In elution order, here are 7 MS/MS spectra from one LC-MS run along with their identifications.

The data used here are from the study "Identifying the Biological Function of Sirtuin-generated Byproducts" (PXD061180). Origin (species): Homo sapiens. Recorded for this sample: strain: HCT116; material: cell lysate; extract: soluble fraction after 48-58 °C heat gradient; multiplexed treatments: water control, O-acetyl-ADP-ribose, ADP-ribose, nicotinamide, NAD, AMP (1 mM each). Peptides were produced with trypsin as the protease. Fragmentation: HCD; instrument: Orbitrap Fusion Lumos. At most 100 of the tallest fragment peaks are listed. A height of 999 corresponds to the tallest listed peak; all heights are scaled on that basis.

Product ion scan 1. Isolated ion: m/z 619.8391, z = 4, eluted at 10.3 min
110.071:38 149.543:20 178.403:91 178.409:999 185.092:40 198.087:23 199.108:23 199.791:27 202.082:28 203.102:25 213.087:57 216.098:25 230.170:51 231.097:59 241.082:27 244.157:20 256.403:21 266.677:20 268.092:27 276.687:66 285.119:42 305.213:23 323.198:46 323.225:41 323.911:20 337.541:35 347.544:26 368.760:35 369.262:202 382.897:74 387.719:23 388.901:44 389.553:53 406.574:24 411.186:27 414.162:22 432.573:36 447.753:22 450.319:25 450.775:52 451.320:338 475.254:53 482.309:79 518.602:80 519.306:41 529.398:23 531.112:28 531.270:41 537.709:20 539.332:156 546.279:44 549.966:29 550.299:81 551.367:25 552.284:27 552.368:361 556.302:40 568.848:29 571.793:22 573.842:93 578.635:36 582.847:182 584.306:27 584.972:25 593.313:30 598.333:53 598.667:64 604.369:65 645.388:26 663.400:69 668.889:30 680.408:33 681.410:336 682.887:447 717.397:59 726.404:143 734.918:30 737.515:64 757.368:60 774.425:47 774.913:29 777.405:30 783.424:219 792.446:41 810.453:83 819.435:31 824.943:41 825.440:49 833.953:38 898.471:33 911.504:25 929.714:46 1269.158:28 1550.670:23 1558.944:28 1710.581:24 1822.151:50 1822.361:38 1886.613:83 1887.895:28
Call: [+304.2071]-K[+304.2071]PENSAESNTEETK[+304.2071]
Conf.: 99%
Formula: C86[13C]21H177N21[15N]6O38 | Source protein: Protein SAAL1 (SAAL1, Q96ER3)
Interpreted peaks:
internal NT-H2O: 198.087
internal NS: 202.082
internal TE-CO: 203.102
internal TE-H2O: 213.087
internal NT: 216.098
internal TE: 231.097
y2++: 276.687
cleaved tag: 305.213
b1++: 369.262
y1: 451.320
b3++: 482.309
b4++: 539.332
y2: 552.368
b5-H2O++: 573.842
b5++: 582.847
y3-H2O: 663.400
y3: 681.410
b7++: 682.887
b8-H2O++: 717.397
b8++: 726.404
b1: 737.515
y11++: 757.368
b9-H2O++: 774.425
b9-NH3++: 774.913
b9++: 783.424
y4-H2O: 792.446
y4: 810.453
b10-H2O++: 824.943
b10-NH3++: 825.440
b10++: 833.953
b11++: 898.471
y5: 911.504

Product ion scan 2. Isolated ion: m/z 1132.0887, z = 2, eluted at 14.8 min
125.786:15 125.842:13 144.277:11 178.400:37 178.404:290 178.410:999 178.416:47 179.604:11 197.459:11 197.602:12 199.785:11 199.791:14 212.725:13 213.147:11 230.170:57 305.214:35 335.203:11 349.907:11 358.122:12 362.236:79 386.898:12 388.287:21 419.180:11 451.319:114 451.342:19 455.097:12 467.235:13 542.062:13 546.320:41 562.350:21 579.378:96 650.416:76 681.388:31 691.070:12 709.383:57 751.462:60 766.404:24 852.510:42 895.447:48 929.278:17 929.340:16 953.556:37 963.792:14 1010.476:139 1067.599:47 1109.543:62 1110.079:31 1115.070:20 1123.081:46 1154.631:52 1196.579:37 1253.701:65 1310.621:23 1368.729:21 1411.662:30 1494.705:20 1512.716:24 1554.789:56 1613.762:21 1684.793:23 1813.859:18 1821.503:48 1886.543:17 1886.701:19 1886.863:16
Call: [+304.2071]-GPSYGEDVSNTTTAQK[+304.2071]
Conf.: 99%
Formula: C84[13C]14H157N21[15N]4O35 | Source protein: Protein PML (PML, P29590)
Interpreted peaks:
cleaved tag: 305.214
b1: 362.236
y1: 451.319
b3: 546.320
y2-NH3: 562.350
y2: 579.378
y3: 650.416
a4: 681.388
b4: 709.383
y4: 751.462
b5: 766.404
y5: 852.510
b6: 895.447
y6: 953.556
b7: 1010.476
y7: 1067.599
b8: 1109.543
p-H2O++: 1123.081
y8: 1154.631
b9: 1196.579
y9: 1253.701
b10: 1310.621
y10: 1368.729
b11: 1411.662
b12-H2O: 1494.705
b12: 1512.716
y12: 1554.789
b13: 1613.762
b14: 1684.793

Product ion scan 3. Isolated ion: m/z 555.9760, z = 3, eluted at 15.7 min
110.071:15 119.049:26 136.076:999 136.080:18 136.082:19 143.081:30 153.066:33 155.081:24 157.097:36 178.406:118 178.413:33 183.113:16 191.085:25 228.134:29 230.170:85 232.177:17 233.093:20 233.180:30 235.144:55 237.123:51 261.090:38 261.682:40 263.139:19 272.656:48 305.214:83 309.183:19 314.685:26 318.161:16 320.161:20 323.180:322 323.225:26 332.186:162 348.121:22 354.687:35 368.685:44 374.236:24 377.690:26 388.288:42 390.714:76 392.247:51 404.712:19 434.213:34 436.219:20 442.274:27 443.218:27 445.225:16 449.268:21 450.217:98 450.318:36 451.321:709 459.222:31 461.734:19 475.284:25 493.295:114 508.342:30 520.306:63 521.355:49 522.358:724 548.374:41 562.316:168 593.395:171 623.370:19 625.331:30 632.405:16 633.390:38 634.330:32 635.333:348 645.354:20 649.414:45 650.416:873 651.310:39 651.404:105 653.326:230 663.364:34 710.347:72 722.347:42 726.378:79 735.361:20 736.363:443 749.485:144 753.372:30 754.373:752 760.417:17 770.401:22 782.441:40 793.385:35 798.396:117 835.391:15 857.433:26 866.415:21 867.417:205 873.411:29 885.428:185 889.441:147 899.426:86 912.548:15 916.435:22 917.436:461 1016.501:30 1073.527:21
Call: [+304.2071]-STC[+57.0215]TYVGAAK[+304.2071]
Conf.: 99%
Formula: C60[13C]14H122N14[15N]4O22S
Interpreted peaks:
imm. Y: 136.076
internal AA: 143.081
internal VG: 157.097
internal VGA: 228.134
internal YV-CO: 235.144
y2++: 261.682
internal YV: 263.139
cleaved tag: 305.214
internal YVG: 320.161
b1: 392.247
y1: 451.321
b2-H2O: 475.284
b2: 493.295
y2: 522.358
y3: 593.395
a3: 625.331
y4-H2O: 632.405
y4-NH3: 633.390
y4: 650.416
b3: 653.326
a4: 726.378
b4-H2O: 736.363
y5: 749.485
b4: 754.373
a5: 889.441
b5-H2O: 899.426
y6: 912.548
b5: 917.436
b6: 1016.501
b7: 1073.527

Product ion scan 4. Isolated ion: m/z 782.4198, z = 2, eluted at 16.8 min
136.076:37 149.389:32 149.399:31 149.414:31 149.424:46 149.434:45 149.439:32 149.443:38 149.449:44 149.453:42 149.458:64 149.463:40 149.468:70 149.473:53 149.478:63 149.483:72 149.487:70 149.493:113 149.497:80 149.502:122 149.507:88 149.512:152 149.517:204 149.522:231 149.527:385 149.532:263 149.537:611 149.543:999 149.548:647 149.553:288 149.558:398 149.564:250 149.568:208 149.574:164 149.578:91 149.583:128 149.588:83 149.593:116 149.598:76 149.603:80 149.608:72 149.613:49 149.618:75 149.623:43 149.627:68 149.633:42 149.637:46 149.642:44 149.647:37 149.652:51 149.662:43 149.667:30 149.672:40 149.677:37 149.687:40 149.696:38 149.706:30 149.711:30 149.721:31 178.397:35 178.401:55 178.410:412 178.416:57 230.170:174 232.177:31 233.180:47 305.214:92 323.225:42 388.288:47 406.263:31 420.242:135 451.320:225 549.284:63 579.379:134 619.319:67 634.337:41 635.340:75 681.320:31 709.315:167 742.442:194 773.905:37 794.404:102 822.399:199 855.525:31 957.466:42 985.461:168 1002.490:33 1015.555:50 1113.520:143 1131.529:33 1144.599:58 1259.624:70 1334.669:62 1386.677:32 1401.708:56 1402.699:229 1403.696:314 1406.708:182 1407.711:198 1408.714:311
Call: [+304.2071]-DEC[+57.0215]IYQK[+304.2071]
Conf.: 90%
Formula: C56[13C]14H112N12[15N]4O21S | Source protein: Protein LRATD2 (LRATD2, Q96KN1)
Interpreted peaks:
imm. Y: 136.076
cleaved tag: 305.214
b1: 420.242
y1: 451.320
b2: 549.284
y2: 579.379
a3: 681.320
b3: 709.315
y3: 742.442
p-NH3++: 773.905
a4: 794.404
b4: 822.399
y4: 855.525
a5: 957.466
b5: 985.461
y5: 1015.555
b6: 1113.520
y6: 1144.599

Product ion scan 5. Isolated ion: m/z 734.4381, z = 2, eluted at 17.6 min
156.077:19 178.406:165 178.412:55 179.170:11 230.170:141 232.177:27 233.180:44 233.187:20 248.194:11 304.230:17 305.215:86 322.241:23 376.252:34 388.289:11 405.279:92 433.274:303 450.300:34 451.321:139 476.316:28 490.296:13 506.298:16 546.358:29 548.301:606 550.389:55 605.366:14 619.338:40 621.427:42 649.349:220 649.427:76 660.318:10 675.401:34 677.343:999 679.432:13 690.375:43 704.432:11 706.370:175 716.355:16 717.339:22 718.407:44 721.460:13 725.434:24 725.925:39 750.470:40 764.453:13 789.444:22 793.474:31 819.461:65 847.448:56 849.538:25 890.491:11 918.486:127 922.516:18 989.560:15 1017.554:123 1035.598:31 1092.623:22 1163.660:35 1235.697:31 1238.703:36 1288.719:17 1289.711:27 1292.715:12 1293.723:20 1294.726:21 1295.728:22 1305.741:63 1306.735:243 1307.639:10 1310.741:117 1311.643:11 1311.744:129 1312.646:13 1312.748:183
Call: [+304.2071]-QLENEVK[+304.2071]
Conf.: 99%
Formula: C52[13C]14H112N12[15N]4O20 | Source protein: Periplakin (PPL, O60437)
Interpreted peaks:
cleaved tag: 305.215
a1: 405.279
b1: 433.274
y1: 451.321
b2: 546.358
y2: 550.389
b3: 675.401
y3: 679.432
p-H2O++: 725.434
p-NH3++: 725.925
b4: 789.444
y4: 793.474
a5: 890.491
b5: 918.486
y5: 922.516
a6: 989.560
b6: 1017.554
y6: 1035.598

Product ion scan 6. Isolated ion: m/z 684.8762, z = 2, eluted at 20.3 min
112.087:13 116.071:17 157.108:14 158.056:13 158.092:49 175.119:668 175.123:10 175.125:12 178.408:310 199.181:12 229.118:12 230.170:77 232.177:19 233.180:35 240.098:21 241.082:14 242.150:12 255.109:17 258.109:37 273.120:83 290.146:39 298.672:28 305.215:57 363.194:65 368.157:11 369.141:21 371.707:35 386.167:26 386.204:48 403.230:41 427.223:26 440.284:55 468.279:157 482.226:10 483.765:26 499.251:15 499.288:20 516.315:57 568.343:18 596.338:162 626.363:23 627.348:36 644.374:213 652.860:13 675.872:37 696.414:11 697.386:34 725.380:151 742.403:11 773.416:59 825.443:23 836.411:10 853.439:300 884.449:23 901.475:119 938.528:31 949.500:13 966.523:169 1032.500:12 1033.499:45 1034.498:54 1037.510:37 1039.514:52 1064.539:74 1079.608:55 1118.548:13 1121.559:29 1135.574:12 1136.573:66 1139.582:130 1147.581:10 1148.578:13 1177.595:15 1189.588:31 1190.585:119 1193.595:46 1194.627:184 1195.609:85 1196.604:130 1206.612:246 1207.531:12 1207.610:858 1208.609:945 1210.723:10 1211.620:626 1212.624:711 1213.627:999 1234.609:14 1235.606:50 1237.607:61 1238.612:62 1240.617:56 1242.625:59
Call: [+304.2071]-YQEQLLDR
Conf.: 99%
Formula: C54[13C]7H98N14[15N]2O19 | Source protein: Charged multivesicular body protein 6 (CHMP6, Q96FZ7)
Interpreted peaks:
imm. R-NH3: 112.087
y1-H2O: 157.108
y1-NH3: 158.092
y1: 175.119
y2-NH3: 273.120
y2: 290.146
cleaved tag: 305.215
internal QEQ-H2O: 368.157
internal QEQ: 386.167
y3-NH3: 386.204
y3: 403.230
a1: 440.284
b1: 468.279
internal QEQL: 499.251
y4-NH3: 499.288
y4: 516.315
a2: 568.343
b2: 596.338
y5-H2O: 626.363
y5-NH3: 627.348
y5: 644.374
p-H2O++: 675.872
a3: 697.386
b3: 725.380
y6: 773.416
a4: 825.443
b4-NH3: 836.411
b4: 853.439
y7-NH3: 884.449
y7: 901.475
a5: 938.528
b5-NH3: 949.500
b5: 966.523
b6: 1079.608
b7: 1194.627

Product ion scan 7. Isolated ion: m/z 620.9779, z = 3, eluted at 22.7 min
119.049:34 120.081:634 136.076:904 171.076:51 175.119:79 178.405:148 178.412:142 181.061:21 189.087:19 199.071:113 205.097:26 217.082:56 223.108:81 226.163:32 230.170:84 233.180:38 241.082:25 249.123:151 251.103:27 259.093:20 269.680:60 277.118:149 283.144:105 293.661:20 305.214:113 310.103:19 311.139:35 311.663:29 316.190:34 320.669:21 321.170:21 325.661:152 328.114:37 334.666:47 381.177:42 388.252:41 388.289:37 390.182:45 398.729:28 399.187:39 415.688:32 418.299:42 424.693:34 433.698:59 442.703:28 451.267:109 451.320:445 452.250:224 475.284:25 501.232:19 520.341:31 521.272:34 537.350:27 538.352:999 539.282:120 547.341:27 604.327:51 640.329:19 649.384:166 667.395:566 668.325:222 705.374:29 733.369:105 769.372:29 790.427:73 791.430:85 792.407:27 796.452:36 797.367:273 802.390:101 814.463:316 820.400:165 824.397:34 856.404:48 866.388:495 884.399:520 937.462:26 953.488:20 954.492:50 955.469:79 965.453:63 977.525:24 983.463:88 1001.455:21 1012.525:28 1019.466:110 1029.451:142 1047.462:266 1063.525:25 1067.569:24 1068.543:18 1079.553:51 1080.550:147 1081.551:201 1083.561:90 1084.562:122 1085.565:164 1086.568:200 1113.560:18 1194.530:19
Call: [+304.2071]-M[+15.9949]SEESYFESK[+304.2071]
Conf.: 99%
Formula: C69[13C]14H127N13[15N]4O28S | Source protein: Isoform ZAKbeta of Mitogen-activated protein kinase kinase kinase 20 (MAP3K20, Q9NYL2-2)
Interpreted peaks:
imm. F: 120.081
imm. Y: 136.076
internal SE-CO: 189.087
internal SE-H2O: 199.071
internal SE: 217.082
internal SY-CO: 223.108
y1++: 226.163
internal EE-H2O: 241.082
internal FE-CO: 249.123
internal SY: 251.103
internal EE: 259.093
y2++: 269.680
internal FE: 277.118
internal YF-CO: 283.144
cleaved tag: 305.214
internal YF: 311.139
y4-H2O++: 398.729
y1: 451.320
b1: 452.250
b2-CH4SO: 475.284
y2-H2O: 520.341
b2-H2O: 521.272
y2: 538.352
b2: 539.282
b3-CH4SO: 604.327
a3: 640.329
y3-H2O: 649.384
y3: 667.395
b3: 668.325
b4-CH4SO: 733.369
a4: 769.372
y4-H2O: 796.452
b4: 797.367
y4: 814.463
b5-CH4SO: 820.400
a5: 856.404
b5-H2O: 866.388
b5: 884.399
y5: 977.525
b6-CH4SO: 983.463
a6: 1019.466
b6-H2O: 1029.451
b6: 1047.462
b7: 1194.530